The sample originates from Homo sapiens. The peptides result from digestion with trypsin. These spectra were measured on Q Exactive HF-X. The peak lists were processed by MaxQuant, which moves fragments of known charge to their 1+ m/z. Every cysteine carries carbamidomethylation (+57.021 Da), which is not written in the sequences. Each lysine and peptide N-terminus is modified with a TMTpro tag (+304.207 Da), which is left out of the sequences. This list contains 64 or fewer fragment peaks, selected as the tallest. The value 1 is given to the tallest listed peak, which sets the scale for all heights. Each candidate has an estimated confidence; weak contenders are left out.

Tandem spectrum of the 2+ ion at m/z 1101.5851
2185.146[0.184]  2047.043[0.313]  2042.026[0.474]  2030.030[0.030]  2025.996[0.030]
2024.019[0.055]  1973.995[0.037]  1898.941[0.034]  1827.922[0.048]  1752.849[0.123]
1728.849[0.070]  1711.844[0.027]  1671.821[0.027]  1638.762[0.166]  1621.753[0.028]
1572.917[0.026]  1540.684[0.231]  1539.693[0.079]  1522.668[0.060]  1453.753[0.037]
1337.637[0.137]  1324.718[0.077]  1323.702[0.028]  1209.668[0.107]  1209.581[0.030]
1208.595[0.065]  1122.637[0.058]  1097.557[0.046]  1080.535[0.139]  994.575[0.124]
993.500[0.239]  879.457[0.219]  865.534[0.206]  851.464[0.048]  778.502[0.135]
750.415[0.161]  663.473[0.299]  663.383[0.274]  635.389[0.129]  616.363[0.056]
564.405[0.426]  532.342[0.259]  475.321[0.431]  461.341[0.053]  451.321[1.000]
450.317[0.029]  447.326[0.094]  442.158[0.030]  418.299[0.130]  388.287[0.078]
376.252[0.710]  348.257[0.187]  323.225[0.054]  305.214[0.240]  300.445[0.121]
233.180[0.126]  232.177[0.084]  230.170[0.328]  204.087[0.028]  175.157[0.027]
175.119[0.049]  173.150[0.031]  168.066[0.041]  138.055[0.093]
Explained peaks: 305.214 (whole tag); 348.257 (a1); 376.252 (b1); 447.326 (a2); 451.321 (y1); 475.321 (b2); 532.342 (b3); 564.405 (y2); 635.389 (a4); 663.383 (b4); 663.473 (y3); 750.415 (b5); 778.502 (y4); 851.464 (a6); 865.534 (y5); 879.457 (b6); 993.500 (b7); 994.575 (y6); 1080.535 (b8); 1122.637 (y7); 1208.595 (b9); 1209.668 (y8); 1323.702 (y9); 1337.637 (b10); 1522.668 (b12-NH3); 1539.693 (b12); 1638.762 (b13)
Possible sequences: {"AVGMSENSQESDVIK": "confident, 99%"}
Mods: only the fixed ones
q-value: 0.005
Source protein: Myomesin-2 (MYOM2, P54296)
Taxon: Homo sapiens
Residues the ladder does not order: none